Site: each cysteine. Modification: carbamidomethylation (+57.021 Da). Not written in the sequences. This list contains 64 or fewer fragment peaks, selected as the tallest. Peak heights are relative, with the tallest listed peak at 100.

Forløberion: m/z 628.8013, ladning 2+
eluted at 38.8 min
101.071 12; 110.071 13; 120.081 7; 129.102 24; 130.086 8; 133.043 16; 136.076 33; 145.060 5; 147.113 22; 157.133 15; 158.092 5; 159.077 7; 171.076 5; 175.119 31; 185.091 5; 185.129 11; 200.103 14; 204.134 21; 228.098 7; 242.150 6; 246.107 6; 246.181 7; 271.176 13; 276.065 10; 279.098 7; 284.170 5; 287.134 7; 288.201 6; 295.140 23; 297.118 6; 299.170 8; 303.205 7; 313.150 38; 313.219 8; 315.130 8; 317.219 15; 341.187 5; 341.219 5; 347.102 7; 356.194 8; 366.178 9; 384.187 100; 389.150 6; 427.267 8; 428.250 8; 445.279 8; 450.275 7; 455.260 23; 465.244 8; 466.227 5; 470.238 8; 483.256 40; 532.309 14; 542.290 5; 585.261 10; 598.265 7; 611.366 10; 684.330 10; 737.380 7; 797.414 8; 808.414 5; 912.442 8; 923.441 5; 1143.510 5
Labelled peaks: y1 +K (147.11), y2 +H (284.17), y4 +EG (470.24), y5 +D (585.26), y6 +V (684.33), y7 +L (797.41), y8 +D (912.44), y10 +AC (1143.51), b2 +IA (185.13), y1-18 (129.10), y1-17 (130.09), a2 (157.13), imm H (110.07), imm C(cam) (133.04)
Sequences that fit:
1. IACDLVDEGHK: 99%
Precursor error: +1.1 ppm; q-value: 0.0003; Measured neutral mass: 1255.588 Da; Order taken from the database: E8-G9

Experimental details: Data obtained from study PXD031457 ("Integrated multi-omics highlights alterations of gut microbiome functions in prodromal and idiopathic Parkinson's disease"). Protein digestion was performed with trypsin. Spectrometer: Q Exactive HF.